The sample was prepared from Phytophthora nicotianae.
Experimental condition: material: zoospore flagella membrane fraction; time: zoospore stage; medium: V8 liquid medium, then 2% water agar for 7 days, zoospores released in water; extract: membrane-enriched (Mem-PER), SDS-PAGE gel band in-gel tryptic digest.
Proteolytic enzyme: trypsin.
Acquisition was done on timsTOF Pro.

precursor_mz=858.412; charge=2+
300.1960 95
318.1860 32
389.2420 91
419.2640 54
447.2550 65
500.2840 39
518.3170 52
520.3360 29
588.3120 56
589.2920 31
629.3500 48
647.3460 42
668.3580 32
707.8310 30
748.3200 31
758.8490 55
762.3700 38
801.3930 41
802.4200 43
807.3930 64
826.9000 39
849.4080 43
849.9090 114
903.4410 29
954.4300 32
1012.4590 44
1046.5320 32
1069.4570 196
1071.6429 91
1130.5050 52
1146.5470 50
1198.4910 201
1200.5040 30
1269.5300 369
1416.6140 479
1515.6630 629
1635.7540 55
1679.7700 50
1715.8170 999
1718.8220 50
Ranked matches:
* TVVFAEDM[+15.9949]TDAMLEK [0.90]
Elemental formula: C73H118N16O27S2; Monoisotopic mass: 1714.7794 Da; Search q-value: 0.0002; From protein: Dynein light chain (AM587_10013901, W2H936); Protein positions: 12-26; Protein's organism: Phytophthora nicotianae; Neutral mass: 1714.809 Da; Order taken from the database: T1-V2, T9-M12, L13-K15
Peak labels:
  389.2420 y3
  807.3930 y7
  954.4300 y8
  1069.4570 y9
  1198.4910 y10
  1269.5300 y11
  1416.6140 y12
  1515.6630 y13
  300.1960 b3
  447.2550 b4
  647.3460 b6
  762.3700 b7
  500.2840 b5-H2O
  419.2640 a4
  849.4080 p-H2O^2+